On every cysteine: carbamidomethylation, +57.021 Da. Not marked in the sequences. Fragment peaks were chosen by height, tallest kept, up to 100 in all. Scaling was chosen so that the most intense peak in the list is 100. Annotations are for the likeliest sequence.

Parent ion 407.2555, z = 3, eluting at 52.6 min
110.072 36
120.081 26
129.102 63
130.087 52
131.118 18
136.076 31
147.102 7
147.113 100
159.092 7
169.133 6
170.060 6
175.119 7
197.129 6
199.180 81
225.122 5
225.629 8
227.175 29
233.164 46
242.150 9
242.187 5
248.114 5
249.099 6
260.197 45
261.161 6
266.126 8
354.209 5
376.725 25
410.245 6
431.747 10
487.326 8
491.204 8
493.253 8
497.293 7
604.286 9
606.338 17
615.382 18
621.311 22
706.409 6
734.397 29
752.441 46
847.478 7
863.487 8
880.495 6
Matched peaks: 147.113 = y1 +K, 260.197 = y2 +L, 487.326 = y4 +NI, 615.382 = y5 +Q, 752.441 = y6 +H, 376.725 = y6²⁺, 880.495 = y7 +Q, 497.293 = y8²⁺ +L, 227.175 = b2 +IL, 847.478 = b7, 129.102 = y1-H2O, 130.087 = y1-NH3, 242.187 = y2-H2O, 199.180 = a2, 242.150 = int. LQ, 266.126 = int. QH, 493.253 = int. HQNI, 110.072 = immonium H
Match: ILLQHQNILK
Confidence: 99%
PTMs: none
Molecular formula: C56H98N16O14
Theoretical neutral mass: 1218.7448 Da
Matched intensity: 64%
Bonds covered: 8 of 9
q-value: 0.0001
Protein match: Peptidase M20 dimerisation domain-containing protein (LOC101249161, A0A3Q7FX70)
Observed mass: 1218.745 Da
Order taken from the database: none

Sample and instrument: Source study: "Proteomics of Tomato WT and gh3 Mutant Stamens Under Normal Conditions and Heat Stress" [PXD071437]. Origin (species): Solanum lycopersicum. Proteomes of tomato Micro-Tom wild type and gh3 mutant stamens are compared. Stamens from 10 mm buds were sampled under normal conditions and after 5 days of heat stress. The design tests genotype and heat effects. Protein cleavage by trypsin. Instrument used: Q Exactive.